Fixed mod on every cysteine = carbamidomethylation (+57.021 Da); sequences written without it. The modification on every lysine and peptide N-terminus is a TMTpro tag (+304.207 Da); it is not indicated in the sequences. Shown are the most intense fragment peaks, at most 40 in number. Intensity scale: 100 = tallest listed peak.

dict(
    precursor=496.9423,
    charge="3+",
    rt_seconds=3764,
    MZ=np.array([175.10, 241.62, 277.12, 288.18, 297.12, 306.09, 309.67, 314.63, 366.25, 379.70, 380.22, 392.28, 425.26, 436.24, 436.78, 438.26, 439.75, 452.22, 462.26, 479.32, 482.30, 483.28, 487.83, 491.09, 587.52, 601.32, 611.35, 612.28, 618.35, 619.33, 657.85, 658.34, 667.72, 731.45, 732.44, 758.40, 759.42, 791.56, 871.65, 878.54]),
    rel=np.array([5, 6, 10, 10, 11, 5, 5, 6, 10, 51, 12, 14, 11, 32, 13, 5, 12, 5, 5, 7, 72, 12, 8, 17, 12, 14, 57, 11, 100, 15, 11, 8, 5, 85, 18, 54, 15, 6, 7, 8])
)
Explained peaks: y1 +R at 175.10, y2 +L at 288.18, y3 +H at 425.26, y4 +G at 482.30, y4^2+ at 241.62, y5 +E at 611.35, y5^2+ at 306.09, y6 +F at 758.40, y6^2+ at 379.70, y7 +I at 871.65, y7^2+ at 436.24, b1 +S at 392.28, b3 +PE at 618.35, b3^2+ at 309.67, b4 +I at 731.45, b5 +F at 878.54, b5^2+ at 439.75, b8^2+ +EGH at 601.32, b9^2+ +L at 657.85, precursor-18^3+ at 491.09, y4 13C at 483.28, y5 13C at 612.28, b3 13C at 619.33, b4 13C at 732.44, y6 13C at 759.42
Putative peptide: SPEIFEGHLR
Assignment confidence: near certain
Backbone bonds with an ion: 8 of 9 | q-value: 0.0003 | Source protein: SHOCT domain-containing protein (KY5_2454, A0A291Q792) | Residues: 186-195 | Species: Streptomyces formicae | Measured neutral mass: 1487.805 Da | Residues whose order the peaks leave open: P2-E3

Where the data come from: Biological source: Streptomyces formicae. Sample conditions: material: whole-cell biomass; medium: SFM agar; time: 5 days growth. Digestion was done with trypsin. MS/MS on Orbitrap Eclipse, fragmentation by CID. Fragment masses are of low resolution, good to about 0.5 m/z.